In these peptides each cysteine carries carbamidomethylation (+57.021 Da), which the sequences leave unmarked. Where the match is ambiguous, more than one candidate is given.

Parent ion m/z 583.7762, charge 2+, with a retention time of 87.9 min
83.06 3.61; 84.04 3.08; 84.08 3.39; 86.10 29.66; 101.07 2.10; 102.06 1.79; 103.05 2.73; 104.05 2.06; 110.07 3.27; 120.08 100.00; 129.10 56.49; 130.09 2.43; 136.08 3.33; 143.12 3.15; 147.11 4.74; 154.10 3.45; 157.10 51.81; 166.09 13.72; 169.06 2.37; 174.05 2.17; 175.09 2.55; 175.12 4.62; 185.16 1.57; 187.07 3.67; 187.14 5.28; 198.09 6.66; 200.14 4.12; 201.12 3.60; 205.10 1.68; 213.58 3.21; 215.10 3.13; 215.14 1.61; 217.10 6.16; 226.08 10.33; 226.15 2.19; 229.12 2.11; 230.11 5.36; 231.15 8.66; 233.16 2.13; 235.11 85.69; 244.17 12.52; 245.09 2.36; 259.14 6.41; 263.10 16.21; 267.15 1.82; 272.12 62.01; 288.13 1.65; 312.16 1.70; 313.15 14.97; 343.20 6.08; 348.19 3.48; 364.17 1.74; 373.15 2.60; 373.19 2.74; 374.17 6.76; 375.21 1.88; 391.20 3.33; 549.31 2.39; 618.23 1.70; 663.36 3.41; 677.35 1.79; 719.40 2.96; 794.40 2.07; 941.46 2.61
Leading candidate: QD(-18.01)FMNFLNR
Confidence in the match: very low
Peak annotations:
ion	m/z
Q-NH3 immonium	84.04
L/I immonium	86.10
a1	101.07
M immonium	104.05
F immonium	120.08
y1	175.12
a2	198.09
b2	226.08
b3	373.15
internal NFL	375.21
y4	549.31
b5	618.23
y5	663.36
y6	794.40
y7	941.46

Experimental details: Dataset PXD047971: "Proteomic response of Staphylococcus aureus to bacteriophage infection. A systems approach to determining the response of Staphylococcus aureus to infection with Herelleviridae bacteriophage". Taxon: Staphylococcus aureus. The sample: strain: SA191REV (sequence type 239); material: cells; medium: LB. Digest: trypsin. Instrument of acquisition: Q Exactive HF.